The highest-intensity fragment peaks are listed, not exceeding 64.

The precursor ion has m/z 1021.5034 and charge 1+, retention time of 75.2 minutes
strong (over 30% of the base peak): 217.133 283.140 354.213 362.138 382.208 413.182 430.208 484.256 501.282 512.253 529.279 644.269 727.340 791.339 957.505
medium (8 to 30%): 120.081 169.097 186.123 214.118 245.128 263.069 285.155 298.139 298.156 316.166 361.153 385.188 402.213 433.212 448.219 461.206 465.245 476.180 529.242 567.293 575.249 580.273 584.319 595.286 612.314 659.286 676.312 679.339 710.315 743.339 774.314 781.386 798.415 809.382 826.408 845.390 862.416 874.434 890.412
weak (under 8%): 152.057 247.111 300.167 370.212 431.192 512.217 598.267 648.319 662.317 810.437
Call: FPANVM(+15.99)DVI (99%)
Modifications: oxidation on M6
Formula: C46H72N10O14S
Calculated monoisotopic mass: 1020.4950 Da
Mass error: +1.1 ppm
Intensity explained: 70%
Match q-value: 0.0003
Protein match: Probable ATP-dependent RNA helicase DDX5 (DDX5, P17844)
Order taken from the database: none
Assignments: immonium F 120.081, a2 217.133, b2 245.128, internal PAN 283.140, internal ANV 285.155, b3 316.166, internal NVM(+15.99) 361.153, internal VM(+15.99)D 362.138, internal PANV 382.208, a4 402.213, b4-NH3 413.182, b4 430.208, internal VM(+15.99)DV 461.206, internal NVM(+15.99)D 476.180, a5 501.282, b5-NH3 512.253, internal PANVM(+15.99) 529.242, b5 529.279, b6-CH4SO 612.314, internal PANVM(+15.99)D 644.269, a6 648.319, b6-NH3 659.286, b6 676.312, b7-CH4SO 727.340, b7-NH3 774.314, b7 791.339, y8-CH4SO 810.437, b8-CH4SO 826.408, a8 862.416, y8 874.434, b8 890.412, prec-CH4SO 957.505

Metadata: Taxonomy: Homo sapiens. Sample conditions: extract: HLA-I bound peptides (immunoprecipitation). A protease was not used on the sample before the peptides were measured. Instrument: Orbitrap Fusion Lumos, HCD.